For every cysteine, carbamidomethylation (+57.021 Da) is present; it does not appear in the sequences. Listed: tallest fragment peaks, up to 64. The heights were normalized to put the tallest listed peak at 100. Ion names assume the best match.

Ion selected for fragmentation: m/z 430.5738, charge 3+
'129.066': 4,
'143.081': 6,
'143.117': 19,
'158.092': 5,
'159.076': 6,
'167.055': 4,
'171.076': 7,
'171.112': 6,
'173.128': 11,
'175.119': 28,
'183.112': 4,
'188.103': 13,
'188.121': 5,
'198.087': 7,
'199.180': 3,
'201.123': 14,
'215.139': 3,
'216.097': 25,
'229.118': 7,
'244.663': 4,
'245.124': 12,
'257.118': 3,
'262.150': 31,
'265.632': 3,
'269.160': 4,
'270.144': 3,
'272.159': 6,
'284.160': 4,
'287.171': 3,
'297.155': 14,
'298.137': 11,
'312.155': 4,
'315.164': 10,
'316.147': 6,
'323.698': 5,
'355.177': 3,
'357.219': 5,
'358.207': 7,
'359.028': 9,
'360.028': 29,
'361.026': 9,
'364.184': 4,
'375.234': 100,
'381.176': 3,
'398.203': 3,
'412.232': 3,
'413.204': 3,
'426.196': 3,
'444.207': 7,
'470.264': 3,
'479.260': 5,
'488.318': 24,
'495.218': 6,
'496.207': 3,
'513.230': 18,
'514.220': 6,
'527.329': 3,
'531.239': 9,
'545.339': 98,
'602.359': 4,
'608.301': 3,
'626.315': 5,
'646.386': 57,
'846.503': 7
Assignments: 175.119 [y1], 262.150 [y2], 375.234 [y3], 188.121 [y3^2], 488.318 [y4], 244.663 [y4^2], 545.339 [y5], 646.386 [y6], 323.698 [y6^2], 846.503 [y8], 216.097 [b2], 315.164 [b3], 444.207 [b4], 531.239 [b5], 158.092 [y1-NH3], 245.124 [y2-NH3], 358.207 [y3-NH3], 527.329 [y5-H2O], 198.087 [b2-H2O], 297.155 [b3-H2O], 298.137 [b3-NH3], 426.196 [b4-H2O], 513.230 [b5-H2O], 626.315 [b6-H2O], 188.103 [a2], 287.171 [a3], 143.117 [internal-GI-CO], 159.076 [internal-TG], 171.112 [internal-GI], 173.128 [internal-TV-CO], 183.112 [internal-TV-H2O], 201.123 [internal-TV], 215.139 [internal-IT], 229.118 [internal-VE], 272.159 [internal-ITG], 316.147 [internal-VES]
Putative peptide: NTVESITGIISR
Confidence: 99%
Competing matches: none found
Mods: none; Molecular formula: C54H96N16O20; Monoisotopic mass: 1288.6987 Da; Precursor mass error: +0.7 ppm; Share of listed intensity explained: 80%; Bonds covered: 10 of 11; Neutral mass: 1288.700 Da

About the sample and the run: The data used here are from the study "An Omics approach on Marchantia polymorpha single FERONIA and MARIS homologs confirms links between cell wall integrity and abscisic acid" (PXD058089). Organism: Marchantia polymorpha. Experimental condition: run type: fraction series; material: thallus with rhizoids; pooled conditions: Tak-1, Tak-2, Mpfer-1, Mpmri-1; extract: strong cation exchange fractionation; fraction: SCX fraction 5. Digestion protease: trypsin. Fragment spectra were generated by HCD and measured on Q Exactive Plus.